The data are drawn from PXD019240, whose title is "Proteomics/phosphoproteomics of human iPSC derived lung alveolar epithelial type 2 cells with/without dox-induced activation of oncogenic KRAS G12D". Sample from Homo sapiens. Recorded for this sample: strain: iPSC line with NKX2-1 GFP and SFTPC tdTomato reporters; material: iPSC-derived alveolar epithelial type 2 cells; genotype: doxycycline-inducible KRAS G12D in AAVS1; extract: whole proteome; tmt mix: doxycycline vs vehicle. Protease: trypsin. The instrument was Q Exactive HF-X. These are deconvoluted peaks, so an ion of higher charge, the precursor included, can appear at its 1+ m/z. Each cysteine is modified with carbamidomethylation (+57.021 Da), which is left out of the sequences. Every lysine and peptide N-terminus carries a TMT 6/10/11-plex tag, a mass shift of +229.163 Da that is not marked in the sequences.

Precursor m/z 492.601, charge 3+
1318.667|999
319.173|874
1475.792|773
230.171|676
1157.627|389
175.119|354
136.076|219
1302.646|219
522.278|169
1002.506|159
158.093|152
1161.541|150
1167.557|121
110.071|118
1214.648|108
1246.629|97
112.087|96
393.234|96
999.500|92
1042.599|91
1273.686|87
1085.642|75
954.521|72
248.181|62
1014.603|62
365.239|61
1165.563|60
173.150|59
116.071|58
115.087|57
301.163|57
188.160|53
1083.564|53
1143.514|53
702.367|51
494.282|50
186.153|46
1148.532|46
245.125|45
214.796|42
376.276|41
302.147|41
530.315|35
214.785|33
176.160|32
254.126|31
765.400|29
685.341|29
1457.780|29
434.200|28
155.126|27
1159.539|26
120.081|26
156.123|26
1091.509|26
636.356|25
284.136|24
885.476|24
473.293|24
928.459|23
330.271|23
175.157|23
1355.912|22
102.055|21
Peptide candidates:
#1 YEYKDGSR 99%
Mods: only the fixed ones | Formula: C60[13C]8H104N14[15N]2O20 | Theoretical neutral mass: 1474.7822 Da | Explained intensity: 59% | Measured neutral mass: 1474.781 Da
Fragment ions: {"319.173": "y3", "1475.792": "parent", "230.171": "tag ion", "1157.627": "b5", "175.119": "y1", "136.076": "imm(Y)", "522.278": "b2", "158.093": "y1-NH3", "1214.648": "b6", "112.087": "imm(R-NH3)", "393.234": "b1", "1042.599": "b4", "954.521": "y6", "1014.603": "a4", "365.239": "a1", "301.163": "y3-H2O", "1083.564": "y7", "494.282": "a2", "245.125": "y2-NH3", "302.147": "y3-NH3", "530.315": "KDG internal", "765.400": "EYKD internal", "685.341": "b3", "434.200": "y4", "636.356": "YKD internal", "102.055": "imm(E)"}